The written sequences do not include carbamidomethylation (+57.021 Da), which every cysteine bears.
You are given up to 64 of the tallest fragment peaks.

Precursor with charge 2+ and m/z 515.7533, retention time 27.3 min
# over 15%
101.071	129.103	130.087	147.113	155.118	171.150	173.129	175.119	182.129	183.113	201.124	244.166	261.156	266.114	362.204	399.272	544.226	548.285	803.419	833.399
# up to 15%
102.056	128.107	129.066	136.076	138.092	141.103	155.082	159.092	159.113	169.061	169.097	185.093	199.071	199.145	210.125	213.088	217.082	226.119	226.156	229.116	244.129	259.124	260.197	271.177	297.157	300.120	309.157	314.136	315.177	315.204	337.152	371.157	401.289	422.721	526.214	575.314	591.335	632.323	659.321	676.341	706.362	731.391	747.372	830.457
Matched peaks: 101.07 [imm Q] | 102.06 [a1] | 129.10 [y1-18] | 130.09 [y1-17] | 147.11 [y1] | 159.09 [imm W] | 169.06 [b2-18] | 226.12 [internal-GPA] | 244.13 [y2-17] | 261.16 [y2] | 266.11 [b3-18] | 297.16 [internal-PAQ] | 337.15 [b4-18] | 362.20 [y3] | 422.72 [y7^2+] | 548.29 [y4] | 659.32 [y5-17] | 676.34 [y5] | 747.37 [y6]
What it could be:
1) EGPAQWTNK (99%)
Elemental formula: C45H67N13O15
Precursor error: +4.0 ppm
Bonds covered: 7 of 8
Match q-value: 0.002
Protein match: Mannosylglycerate hydrolase MGH1-like glycoside hydrolase domain-containing protein (FUT82_09345, A0A0B7GWX5)
Residues: 361-369

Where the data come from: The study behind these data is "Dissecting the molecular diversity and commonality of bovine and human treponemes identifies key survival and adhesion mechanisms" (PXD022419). Sample conditions: material: cell pellet. Proteolytic enzyme: trypsin. Acquisition was done on Q Exactive.